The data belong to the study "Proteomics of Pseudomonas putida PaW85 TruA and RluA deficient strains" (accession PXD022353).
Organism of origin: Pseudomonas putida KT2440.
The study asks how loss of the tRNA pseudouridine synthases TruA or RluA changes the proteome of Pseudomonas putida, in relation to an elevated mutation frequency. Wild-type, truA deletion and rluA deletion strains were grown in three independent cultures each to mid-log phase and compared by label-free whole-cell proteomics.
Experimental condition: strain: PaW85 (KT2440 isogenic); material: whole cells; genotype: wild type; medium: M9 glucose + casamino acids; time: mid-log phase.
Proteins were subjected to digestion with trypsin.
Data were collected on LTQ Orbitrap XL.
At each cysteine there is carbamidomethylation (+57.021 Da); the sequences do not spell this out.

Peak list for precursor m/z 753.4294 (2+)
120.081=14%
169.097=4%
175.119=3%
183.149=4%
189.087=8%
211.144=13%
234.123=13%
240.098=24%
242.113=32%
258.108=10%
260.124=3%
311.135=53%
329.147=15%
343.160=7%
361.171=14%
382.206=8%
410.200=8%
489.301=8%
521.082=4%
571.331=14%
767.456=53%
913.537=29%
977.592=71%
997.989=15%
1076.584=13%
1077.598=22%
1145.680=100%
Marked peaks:
y10 1145.680
y8 977.592
y6 767.456
b3-H2O 242.113
b4 361.171
y4 571.331
internal-PL 211.144
y8(2+) 489.301
b2 189.087
b4-H2O 343.160
internal-PA 169.097
internal-PL-CO 183.149
b3 260.124
y1 175.119
Plausible peptides:
1. STATPAPLPVPLWR - confident
Mods: none
Theoretical neutral mass: 1504.8402 Da
Explained intensity: 60%
Backbone bonds with an ion: 7 of 13
Measured neutral mass: 1504.844 Da
Residues the ladder does not order: S1-T2, P5-A6, P7-L8, P9-V10, P11-W13